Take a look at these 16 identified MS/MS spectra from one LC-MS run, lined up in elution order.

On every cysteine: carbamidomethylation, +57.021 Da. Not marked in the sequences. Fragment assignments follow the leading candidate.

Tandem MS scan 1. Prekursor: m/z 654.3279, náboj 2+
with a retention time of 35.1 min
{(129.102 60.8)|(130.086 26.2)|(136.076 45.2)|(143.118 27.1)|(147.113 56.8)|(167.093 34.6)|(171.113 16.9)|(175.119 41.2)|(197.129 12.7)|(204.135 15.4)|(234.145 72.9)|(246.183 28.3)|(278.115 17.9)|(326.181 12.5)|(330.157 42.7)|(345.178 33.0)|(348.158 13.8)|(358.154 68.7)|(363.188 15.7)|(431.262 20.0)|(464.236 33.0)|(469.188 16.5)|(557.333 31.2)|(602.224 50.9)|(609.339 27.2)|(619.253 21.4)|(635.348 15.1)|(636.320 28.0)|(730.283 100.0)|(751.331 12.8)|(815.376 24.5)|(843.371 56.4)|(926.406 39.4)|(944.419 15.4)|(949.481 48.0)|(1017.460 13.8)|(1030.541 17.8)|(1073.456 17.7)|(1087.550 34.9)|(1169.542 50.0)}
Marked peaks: y1-H2O+ at 129.102, y1-NH3+ at 130.086, imm Y at 136.076, y1+ at 147.113, y2+ at 246.183, b2+ at 278.115, y5+ at 557.333, b6+ at 751.331, y9+ at 1030.541
First choice: YNTDKEPVDVK
P(correct): 0.90

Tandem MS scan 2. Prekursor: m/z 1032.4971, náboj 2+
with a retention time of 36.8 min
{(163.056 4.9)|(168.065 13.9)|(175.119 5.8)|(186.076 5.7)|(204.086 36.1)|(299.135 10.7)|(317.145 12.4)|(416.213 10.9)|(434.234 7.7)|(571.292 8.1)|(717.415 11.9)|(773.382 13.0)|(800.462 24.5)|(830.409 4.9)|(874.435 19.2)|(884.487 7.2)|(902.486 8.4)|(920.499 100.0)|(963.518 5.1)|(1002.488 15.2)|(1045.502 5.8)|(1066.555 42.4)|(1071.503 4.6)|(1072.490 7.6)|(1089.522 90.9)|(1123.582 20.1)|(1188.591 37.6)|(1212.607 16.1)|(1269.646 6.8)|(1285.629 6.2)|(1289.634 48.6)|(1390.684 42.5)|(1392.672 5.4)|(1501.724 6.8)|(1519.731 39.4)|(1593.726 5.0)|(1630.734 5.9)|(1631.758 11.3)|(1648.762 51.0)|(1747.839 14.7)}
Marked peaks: y1+ at 175.119, b3-H2O+ at 299.135, b3+ at 317.145, b4+ at 416.213, y4+ at 434.234, y5+ at 571.292, y7+ at 773.382, y8+ at 874.435, y9+ at 1002.488, y10-H2O+ at 1071.503, y10-NH3+ at 1072.490, y10+ at 1089.522, y11+ at 1188.591, y12+ at 1289.634, y13+ at 1390.684, y14-H2O+ at 1501.724, y14+ at 1519.731, b15+ at 1630.734, y15-NH3+ at 1631.758, y15+ at 1648.762, y16+ at 1747.839
First choice: TSQVEETTVSQTTTHSATR
P(correct): 0.99

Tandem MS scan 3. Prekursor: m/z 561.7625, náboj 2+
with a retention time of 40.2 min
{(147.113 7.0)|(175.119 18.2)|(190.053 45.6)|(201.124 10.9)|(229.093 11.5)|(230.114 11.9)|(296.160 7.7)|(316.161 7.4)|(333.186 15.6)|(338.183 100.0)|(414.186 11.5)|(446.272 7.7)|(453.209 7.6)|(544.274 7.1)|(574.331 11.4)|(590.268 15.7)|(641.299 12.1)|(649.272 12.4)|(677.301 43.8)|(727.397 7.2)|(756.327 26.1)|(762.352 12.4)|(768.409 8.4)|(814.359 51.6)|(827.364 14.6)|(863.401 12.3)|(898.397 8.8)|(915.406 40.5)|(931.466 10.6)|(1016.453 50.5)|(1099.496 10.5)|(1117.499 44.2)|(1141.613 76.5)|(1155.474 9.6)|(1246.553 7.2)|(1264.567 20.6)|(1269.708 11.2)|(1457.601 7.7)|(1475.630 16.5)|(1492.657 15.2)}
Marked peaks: y1+ at 175.119, b3+ at 296.160, y7++ at 414.186, y5+ at 641.299, y6+ at 756.327, y7+ at 827.364, y8+ at 898.397
First choice: [-17.0265]-QLAADEEHAR
P(correct): 0.90

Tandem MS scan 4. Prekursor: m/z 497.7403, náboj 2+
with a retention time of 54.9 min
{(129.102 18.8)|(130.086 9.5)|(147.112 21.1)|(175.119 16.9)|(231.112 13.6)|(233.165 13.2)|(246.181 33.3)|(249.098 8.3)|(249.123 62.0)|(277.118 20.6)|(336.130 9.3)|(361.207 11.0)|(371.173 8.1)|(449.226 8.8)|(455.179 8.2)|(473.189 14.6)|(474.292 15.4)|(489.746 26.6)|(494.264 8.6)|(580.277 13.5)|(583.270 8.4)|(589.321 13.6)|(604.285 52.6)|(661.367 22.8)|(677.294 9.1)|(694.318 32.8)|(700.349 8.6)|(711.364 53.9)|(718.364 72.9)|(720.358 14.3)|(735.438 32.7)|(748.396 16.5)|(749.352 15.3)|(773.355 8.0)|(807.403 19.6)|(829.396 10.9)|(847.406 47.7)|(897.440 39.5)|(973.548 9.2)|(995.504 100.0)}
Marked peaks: y1-H2O+ at 129.102, y1-NH3+ at 130.086, y1+ at 147.112, y2+ at 246.181, a2+ at 249.123, b2+ at 277.118, y3+ at 361.207, int(EDLD) at 473.189, y4+ at 474.292, y5+ at 589.321, y6-H2O+ at 700.349, y6+ at 718.364, y7-H2O+ at 829.396, y7+ at 847.406
First choice: FEEDLDVK
P(correct): 0.99

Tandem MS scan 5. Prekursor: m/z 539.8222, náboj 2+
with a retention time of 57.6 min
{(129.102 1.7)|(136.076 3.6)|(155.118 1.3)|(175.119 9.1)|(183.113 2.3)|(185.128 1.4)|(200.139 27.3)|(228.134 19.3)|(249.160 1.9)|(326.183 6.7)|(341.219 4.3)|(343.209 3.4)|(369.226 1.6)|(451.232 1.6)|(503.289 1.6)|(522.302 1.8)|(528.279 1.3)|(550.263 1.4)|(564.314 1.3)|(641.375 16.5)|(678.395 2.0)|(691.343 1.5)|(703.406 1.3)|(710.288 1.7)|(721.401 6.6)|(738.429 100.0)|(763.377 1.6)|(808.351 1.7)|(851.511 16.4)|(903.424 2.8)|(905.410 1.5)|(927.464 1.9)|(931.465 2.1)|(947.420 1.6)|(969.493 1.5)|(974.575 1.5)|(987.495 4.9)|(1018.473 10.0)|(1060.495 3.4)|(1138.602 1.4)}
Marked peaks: y1+ at 175.119, a2+ at 200.139, b2+ at 228.134, b3+ at 341.219, int(PPQQ) at 451.232, int(PPQQL) at 564.314, y5+ at 641.375, y6-NH3+ at 721.401, y6+ at 738.429, y7+ at 851.511
First choice: NIIPPQQLR
P(correct): 0.99

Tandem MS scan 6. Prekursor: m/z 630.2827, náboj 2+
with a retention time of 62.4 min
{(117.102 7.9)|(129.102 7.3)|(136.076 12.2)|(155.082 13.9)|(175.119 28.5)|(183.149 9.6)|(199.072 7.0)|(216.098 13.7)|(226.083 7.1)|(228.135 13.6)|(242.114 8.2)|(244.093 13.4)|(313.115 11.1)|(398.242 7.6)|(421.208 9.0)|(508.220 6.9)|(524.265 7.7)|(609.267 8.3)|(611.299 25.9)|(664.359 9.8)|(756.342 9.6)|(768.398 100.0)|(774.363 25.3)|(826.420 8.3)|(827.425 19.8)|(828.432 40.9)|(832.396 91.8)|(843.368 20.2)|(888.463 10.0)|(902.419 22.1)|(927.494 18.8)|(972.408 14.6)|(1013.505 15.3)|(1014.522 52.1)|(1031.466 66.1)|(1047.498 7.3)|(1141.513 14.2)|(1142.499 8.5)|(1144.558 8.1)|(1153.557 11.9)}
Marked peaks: y1+ at 175.119, y5+ at 609.267, y6+ at 756.342, y7+ at 843.368, y8+ at 972.408
First choice: SSLESFSTMDR
P(correct): 0.90
Likely interfering peptide: VQEQYSAMFR, 2+, precursor 629.80. Ions: b2+ at 228.135, y4+ at 524.265, y5+ at 611.299, y6+ at 774.363, y7+ at 902.419, y8+ at 1031.466

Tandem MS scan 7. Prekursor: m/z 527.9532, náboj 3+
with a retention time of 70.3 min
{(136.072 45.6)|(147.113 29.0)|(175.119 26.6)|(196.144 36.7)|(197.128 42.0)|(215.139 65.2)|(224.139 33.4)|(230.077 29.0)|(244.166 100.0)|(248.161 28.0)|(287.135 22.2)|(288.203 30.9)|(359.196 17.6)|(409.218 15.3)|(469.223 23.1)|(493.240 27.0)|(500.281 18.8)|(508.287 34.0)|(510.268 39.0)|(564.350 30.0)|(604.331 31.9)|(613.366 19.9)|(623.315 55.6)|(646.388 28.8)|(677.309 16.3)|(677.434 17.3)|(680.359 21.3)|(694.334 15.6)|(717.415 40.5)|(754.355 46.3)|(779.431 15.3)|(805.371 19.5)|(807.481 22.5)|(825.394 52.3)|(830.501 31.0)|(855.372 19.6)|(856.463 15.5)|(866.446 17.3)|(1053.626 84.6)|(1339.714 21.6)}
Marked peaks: y1+ at 147.113, a2+ at 215.139, y2+ at 244.166, y6+ at 646.388, b6-H2O+ at 677.309, int(PHM[+15.9949]AQI) at 694.334, b7-H2O+ at 805.371, y12+ at 1339.714
First choice: EIPHM[+15.9949]AQIGFVVPK
P(correct): 0.90

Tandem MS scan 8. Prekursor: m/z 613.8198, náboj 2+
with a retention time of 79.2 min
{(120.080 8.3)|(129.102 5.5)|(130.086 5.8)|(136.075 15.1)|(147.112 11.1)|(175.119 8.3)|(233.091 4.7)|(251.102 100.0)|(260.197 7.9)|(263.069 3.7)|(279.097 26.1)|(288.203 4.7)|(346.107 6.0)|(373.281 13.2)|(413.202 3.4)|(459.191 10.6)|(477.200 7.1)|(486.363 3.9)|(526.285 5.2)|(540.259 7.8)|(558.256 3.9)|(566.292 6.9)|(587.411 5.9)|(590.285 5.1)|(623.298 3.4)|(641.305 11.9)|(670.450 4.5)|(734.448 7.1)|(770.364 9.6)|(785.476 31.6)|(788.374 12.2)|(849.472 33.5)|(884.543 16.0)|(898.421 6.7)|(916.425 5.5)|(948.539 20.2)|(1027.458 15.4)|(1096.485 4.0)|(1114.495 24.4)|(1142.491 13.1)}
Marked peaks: y1-H2O+ at 129.102, y1-NH3+ at 130.086, imm Y at 136.075, y1+ at 147.112, a2+ at 251.102, y2+ at 260.197, int(DM[+15.9949]) at 263.069, b2+ at 279.097, y3+ at 373.281, int(DM[+15.9949]TI) at 477.200, y4+ at 486.363, y5+ at 587.411, y6-CH4SO+ at 670.450, y6+ at 734.448, y7-CH4SO+ at 785.476, y7+ at 849.472, y8-CH4SO+ at 884.543, y8+ at 948.539
First choice: DYVDM[+15.9949]TILIK
P(correct): 0.99

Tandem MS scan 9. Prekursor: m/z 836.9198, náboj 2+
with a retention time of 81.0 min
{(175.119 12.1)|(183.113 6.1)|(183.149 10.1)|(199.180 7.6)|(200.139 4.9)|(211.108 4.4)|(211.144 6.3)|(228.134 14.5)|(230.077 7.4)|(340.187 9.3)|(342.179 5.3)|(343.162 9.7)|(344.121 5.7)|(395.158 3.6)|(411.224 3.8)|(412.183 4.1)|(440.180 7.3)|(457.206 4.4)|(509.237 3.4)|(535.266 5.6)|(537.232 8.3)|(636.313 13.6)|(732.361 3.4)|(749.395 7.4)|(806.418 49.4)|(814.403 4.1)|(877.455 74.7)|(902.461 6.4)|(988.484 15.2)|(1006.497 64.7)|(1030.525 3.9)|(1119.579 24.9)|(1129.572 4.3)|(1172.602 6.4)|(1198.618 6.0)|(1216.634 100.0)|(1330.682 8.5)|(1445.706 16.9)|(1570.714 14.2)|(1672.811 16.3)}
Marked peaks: y1+ at 175.119, int(PL-CO) at 183.149, a2+ at 200.139, b2-NH3+ at 211.108, int(PL) at 211.144, b2+ at 228.134, int(ND) at 230.077, int(PLE) at 340.187, b3+ at 343.162, int(NDN) at 344.121, int(PLEA) at 411.224, b4-NH3+ at 440.180, b4+ at 457.206, y4+ at 535.266, b5-NH3+ at 537.232, y5+ at 636.313, y6+ at 749.395, y7+ at 806.418, y8+ at 877.455, y9-H2O+ at 988.484, y9+ at 1006.497, y10+ at 1119.579, y11-H2O+ at 1198.618, y11+ at 1216.634, y12+ at 1330.682, y13+ at 1445.706
First choice: INDNPLEAGLTQTMR
P(correct): 0.99

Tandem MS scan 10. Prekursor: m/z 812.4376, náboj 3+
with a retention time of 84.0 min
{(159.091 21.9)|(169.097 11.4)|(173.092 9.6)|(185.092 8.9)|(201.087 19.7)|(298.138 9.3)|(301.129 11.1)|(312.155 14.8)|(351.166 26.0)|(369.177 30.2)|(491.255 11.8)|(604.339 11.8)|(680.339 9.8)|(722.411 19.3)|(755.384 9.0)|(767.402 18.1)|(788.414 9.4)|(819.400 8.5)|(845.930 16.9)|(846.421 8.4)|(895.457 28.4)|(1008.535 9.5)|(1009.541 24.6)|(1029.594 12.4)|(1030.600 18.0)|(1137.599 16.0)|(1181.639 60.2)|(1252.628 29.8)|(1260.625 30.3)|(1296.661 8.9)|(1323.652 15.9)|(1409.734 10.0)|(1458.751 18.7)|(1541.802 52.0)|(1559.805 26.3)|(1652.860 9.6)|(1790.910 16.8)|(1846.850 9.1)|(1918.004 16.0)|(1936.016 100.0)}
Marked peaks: a2+ at 173.092, b2+ at 201.087, int(PDV) at 312.155, b4-H2O+ at 369.177, b11-H2O+ at 1008.535, y10+ at 1181.639, y11+ at 1296.661, y12+ at 1409.734, y15+ at 1652.860, y18-H2O+ at 1918.004, y18+ at 1936.016
First choice: EAVSIPSVSGVIDHRPDVVTMVK
P(correct): 0.90

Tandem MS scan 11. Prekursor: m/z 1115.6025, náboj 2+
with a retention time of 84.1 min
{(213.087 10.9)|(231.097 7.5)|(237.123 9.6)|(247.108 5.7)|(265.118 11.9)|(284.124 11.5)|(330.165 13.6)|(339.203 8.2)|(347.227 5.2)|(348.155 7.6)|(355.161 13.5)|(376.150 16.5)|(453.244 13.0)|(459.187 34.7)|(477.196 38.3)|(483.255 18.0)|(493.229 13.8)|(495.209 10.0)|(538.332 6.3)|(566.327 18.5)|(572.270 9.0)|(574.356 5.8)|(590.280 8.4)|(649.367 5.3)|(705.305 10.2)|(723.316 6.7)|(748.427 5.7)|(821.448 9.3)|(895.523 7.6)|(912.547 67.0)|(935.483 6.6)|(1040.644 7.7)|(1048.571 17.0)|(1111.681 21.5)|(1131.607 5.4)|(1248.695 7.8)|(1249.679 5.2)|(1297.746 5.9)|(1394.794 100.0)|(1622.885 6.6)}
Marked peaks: b2-H2O+ at 213.087, b2+ at 231.097, int(TY-CO) at 237.123, int(TY-H2O) at 247.108, int(TY) at 265.118, int(PAD) at 284.124, int(TID) at 330.165, int(PLQ) at 339.203, y3+ at 347.227, int(PADA) at 355.161, b3-H2O+ at 376.150, int(PLQN) at 453.244, b4-H2O+ at 477.196, int(PADAK) at 483.255, int(YTID) at 493.229, b4+ at 495.209, int(PLQNI) at 566.327, y5+ at 574.356, b5-H2O+ at 590.280, b6-H2O+ at 705.305, b6+ at 723.316, y8-NH3+ at 895.523, y8+ at 912.547, y9+ at 1040.644, y10+ at 1111.681, y12+ at 1297.746, y13+ at 1394.794
First choice: ETYTIDIPADAKPLQNITVK
P(correct): 0.99

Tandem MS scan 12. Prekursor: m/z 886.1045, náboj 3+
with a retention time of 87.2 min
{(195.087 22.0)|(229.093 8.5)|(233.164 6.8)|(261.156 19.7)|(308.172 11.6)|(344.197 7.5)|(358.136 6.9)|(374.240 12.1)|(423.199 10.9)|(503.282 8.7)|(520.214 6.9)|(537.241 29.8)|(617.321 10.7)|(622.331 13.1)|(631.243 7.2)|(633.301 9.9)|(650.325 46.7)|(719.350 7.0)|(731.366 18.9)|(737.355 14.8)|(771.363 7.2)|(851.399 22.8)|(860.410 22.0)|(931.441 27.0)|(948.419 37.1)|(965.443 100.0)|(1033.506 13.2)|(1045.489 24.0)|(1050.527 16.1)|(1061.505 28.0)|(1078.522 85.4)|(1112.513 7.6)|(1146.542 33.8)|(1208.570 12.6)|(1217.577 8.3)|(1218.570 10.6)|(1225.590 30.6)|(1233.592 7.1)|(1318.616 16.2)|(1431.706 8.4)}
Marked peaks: b2+ at 195.087, int(NN) at 229.093, y2+ at 261.156, b3+ at 308.172, int(ENN) at 358.136, y3+ at 374.240, b4+ at 423.199, y4+ at 503.282, b5-NH3+ at 520.214, b5+ at 537.241, y5+ at 617.321, a6+ at 622.331, b6-NH3+ at 633.301, b6+ at 650.325, b7-H2O+ at 719.350, y6+ at 731.366, b7+ at 737.355, b8+ at 851.399, y7+ at 860.410, y8+ at 931.441, b9-NH3+ at 948.419, b9+ at 965.443, y9+ at 1045.489, a10+ at 1050.527, b10-NH3+ at 1061.505, b10+ at 1078.522, y10+ at 1146.542, b11-NH3+ at 1208.570, y11+ at 1217.577, y11+ M+1 at 1218.570, b11+ at 1225.590, y12+ at 1318.616, y13+ at 1431.706
First choice: GHLDNISNNLFLTATNAENNELNK
P(correct): 0.99

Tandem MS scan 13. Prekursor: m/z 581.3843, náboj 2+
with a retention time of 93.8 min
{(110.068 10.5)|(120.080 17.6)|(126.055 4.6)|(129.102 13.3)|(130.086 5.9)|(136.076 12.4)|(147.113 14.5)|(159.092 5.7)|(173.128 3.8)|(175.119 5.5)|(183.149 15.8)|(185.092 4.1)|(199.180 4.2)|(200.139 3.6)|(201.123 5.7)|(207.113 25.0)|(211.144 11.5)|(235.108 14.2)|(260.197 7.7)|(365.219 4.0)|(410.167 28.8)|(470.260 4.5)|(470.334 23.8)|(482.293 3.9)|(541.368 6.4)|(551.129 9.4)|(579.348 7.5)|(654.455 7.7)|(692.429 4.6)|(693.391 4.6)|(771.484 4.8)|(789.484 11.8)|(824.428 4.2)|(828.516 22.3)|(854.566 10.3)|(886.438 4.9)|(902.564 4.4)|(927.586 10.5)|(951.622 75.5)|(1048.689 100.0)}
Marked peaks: y1-H2O+ at 129.102, y1-NH3+ at 130.086, y1+ at 147.113, int(SL-CO) at 173.128, a2+ at 183.149, int(PS) at 185.092, int(SL) at 201.123, b2+ at 211.144, y2+ at 260.197, y4+ at 470.334, int(PSLLA) at 482.293, y5+ at 541.368, int(PPSLLA) at 579.348, y6+ at 654.455, b7+ at 692.429, b8-H2O+ at 771.484, b8+ at 789.484, y8+ at 854.566, b9+ at 902.564, y9+ at 951.622, y10+ at 1048.689
First choice: IPPSLLAPLIK
P(correct): 0.99

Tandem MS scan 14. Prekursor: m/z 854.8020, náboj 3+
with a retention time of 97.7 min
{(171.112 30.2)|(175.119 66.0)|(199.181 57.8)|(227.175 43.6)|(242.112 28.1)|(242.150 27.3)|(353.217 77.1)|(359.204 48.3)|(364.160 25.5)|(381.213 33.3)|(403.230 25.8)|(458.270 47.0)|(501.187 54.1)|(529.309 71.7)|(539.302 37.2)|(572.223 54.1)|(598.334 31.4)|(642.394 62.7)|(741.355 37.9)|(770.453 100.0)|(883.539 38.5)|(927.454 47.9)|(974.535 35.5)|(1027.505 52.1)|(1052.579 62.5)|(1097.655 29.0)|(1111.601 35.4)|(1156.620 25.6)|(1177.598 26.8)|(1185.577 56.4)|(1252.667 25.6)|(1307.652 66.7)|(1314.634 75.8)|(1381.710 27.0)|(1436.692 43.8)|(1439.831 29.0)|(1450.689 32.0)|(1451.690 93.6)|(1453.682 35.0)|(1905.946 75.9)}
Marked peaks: y1+ at 175.119, a2+ at 199.181, b2+ at 227.175, y3+ at 359.204, int(PEH) at 364.160, y4+ at 458.270, y5+ at 529.309, y6+ at 642.394, y7+ at 770.453, y8+ at 883.539, y13+ at 1439.831
First choice: LLEQYPEHIENVTLLQIAVPSR
P(correct): 0.90

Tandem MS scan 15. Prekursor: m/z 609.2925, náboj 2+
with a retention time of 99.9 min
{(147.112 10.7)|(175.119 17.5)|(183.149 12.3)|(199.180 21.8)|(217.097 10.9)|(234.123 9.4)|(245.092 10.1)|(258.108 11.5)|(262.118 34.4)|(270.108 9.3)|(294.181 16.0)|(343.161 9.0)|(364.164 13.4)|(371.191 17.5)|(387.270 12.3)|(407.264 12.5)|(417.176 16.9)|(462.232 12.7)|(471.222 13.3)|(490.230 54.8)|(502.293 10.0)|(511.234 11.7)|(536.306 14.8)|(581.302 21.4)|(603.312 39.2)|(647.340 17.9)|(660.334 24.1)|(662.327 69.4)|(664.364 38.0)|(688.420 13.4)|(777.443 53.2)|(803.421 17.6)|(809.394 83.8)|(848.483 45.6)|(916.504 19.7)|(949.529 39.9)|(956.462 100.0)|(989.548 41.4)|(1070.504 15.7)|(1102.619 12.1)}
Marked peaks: y1+ at 175.119, a2+ at 234.123, b2-NH3+ at 245.092, b2+ at 262.118, y3+ at 387.270, y4+ at 502.293, y5+ at 662.327, y6+ at 809.394, y7+ at 956.462, y8+ at 1070.504
First choice: FNFFCDVLR
P(correct): 0.99

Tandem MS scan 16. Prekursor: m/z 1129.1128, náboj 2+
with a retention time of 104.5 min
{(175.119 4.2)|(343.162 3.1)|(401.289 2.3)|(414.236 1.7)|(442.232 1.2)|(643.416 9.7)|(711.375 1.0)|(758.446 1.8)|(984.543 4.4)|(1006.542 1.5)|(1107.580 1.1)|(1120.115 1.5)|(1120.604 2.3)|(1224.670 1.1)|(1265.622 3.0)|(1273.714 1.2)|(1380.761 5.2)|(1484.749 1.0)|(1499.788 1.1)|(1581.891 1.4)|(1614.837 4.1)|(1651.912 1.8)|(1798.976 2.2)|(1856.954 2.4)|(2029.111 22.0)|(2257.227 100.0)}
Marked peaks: y1+ at 175.119, b3+ at 343.162, y3+ at 401.289, a4+ at 414.236, b4+ at 442.232, y5+ at 643.416, y6+ at 758.446, y8+ at 984.543, y18-NH3++ at 1006.542, prec-H2O++ at 1120.115, prec-NH3++ at 1120.604, y10-NH3+ at 1224.670, y12-NH3+ at 1380.761, b14+ at 1499.788, y14+ at 1581.891, b15+ at 1614.837, y15-NH3+ at 1651.912, y16-NH3+ at 1798.976, b17+ at 1856.954, y18+ at 2029.111, prec+ at 2257.227
First choice: IDNVFSALGVTRPEDIELLR
P(correct): 0.90

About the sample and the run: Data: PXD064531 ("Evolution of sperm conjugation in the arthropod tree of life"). Spermatostyles microdissected from seminal vesicles, sperm removed, solubilised in Laemmli buffer, separated by SDS-PAGE into 4 slices, in-gel trypsin digestion; nanoLC C18 90 min gradient on Orbitrap Fusion Lumos, data-dependent top-20 CID MS/MS. Sample details: organism: Cuerna striata; material: spermatostyles (pooled from several males); extract: SDS-PAGE gel slice, in-gel tryptic digest; fraction: gel slice 2. Proteolytic enzyme: trypsin. Spectra from Orbitrap Fusion Lumos.